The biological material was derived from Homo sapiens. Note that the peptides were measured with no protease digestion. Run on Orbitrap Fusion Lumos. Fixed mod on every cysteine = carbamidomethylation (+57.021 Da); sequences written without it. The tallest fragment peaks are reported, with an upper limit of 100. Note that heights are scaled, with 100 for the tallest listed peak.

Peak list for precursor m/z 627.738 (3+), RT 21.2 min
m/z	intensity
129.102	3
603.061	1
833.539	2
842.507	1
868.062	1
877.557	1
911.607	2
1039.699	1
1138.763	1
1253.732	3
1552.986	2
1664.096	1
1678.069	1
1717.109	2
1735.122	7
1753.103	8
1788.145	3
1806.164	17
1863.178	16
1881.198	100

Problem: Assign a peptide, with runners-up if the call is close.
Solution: KSIKKTPKKVKKPATAAG
Probability correct: 0.99

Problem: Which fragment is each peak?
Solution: y_16++ 833.539; y_9 842.507; b_16++ 868.062; b_8 911.607; b_9 1039.699; b_10 1138.763; y_15 1552.986; b_15 1664.096; b_16-H2O 1717.109; b_16 1735.122; y_17 1753.103; b_17-H2O 1788.145; b_17 1806.164; prec 1881.198

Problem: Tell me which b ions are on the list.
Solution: b8, b9, b10, b15, b16 and b17.

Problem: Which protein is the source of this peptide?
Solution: Histone H1.3 (H1-3, P16402), residues 150 to 167.